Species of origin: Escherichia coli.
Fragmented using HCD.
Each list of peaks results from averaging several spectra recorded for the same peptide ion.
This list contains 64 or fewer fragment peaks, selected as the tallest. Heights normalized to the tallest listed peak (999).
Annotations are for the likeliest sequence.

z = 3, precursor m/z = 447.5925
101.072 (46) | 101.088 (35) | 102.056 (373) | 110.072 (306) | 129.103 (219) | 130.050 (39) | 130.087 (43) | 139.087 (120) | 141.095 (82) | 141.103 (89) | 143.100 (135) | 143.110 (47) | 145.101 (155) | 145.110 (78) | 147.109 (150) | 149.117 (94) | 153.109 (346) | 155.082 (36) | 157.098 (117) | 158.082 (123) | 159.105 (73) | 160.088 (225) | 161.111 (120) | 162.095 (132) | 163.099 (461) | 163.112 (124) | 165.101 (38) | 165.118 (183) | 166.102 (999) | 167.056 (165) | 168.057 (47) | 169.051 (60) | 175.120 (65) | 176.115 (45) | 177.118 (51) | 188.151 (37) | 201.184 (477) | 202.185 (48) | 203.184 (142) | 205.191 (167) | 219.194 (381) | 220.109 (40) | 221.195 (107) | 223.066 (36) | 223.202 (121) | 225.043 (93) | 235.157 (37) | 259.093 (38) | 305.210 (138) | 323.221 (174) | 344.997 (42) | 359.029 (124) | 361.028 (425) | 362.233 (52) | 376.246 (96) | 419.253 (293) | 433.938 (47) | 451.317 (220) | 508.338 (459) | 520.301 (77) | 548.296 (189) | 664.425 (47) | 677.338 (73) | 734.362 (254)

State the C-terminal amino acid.
K = lysine.

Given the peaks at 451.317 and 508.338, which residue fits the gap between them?
The interval measures 57.021 and matches glycine (G), residue mass 57.021.

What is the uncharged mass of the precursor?
Computed: 1339.756 Da. Method: (m/z − 1.00728) × 3.

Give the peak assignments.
{"y1 +K(+304.21)": 451.317, "y2 +G": 508.338, "y4 +GV": 664.425, "b1 +(+304.21)-N": 419.253, "b2 +E": 548.296, "b3 +E": 677.338, "b4 +G": 734.362, "a2": 520.301, "Imm-E": 102.056, "cleaved tag": 305.210}

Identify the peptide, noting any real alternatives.
(+304.21)-NEEGVGK(+304.21), 99%